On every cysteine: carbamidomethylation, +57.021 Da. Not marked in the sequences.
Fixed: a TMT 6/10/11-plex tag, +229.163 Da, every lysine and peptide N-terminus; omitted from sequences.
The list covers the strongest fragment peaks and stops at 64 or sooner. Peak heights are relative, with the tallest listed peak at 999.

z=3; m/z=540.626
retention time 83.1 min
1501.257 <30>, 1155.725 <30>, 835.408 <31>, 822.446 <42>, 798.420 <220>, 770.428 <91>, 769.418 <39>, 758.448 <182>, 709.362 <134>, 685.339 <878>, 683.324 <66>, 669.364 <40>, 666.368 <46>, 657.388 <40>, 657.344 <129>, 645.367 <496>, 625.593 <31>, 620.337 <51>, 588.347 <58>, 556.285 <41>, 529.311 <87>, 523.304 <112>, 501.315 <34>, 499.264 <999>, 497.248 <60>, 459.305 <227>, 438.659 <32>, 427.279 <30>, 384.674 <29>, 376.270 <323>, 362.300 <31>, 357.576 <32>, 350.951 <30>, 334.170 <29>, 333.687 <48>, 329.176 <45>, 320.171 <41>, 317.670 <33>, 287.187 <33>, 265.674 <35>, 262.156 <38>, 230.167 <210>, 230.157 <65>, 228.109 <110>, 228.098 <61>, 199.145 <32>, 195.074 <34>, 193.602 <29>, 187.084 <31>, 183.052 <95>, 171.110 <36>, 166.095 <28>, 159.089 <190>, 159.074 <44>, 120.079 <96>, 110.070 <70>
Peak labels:
499.26	b3+
685.34	b4+
645.37	y4-CH4SO+
376.27	y1+
459.31	y2-CH4SO+
798.42	b5+
230.17	cleaved tag
159.09	imm(W)
758.45	y5-CH4SO+
709.36	y4+
657.34	a4+
523.30	y2+
770.43	a5+
230.16	y2-CH4SO++
588.35	y3-CH4SO+
822.45	y5+
262.16	y2++
171.11	internal LG
287.19	b1+
317.67	y3-H2O++
Peptide candidates:
* GPDWILGEM[Oxidation]K (99%)
PTMs: oxidation on M9 | Molecular formula: C68[13C]8H120N14[15N]2O20S | Calculated monoisotopic mass: 1618.8795 Da | Share of listed intensity explained: 73% | Backbone bonds with an ion: 7 of 9 | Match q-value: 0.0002 | Protein: NADH dehydrogenase [ubiquinone] flavoprotein 1, mitochondrial (Ndufv1, Q91YT0) | Position in protein: 72-81

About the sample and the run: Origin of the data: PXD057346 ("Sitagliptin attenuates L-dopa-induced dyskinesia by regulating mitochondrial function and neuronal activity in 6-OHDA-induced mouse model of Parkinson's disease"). Taxon: Mus musculus. Digest: trypsin. Which instrument and fragmentation? Orbitrap Exploris 240 and HCD.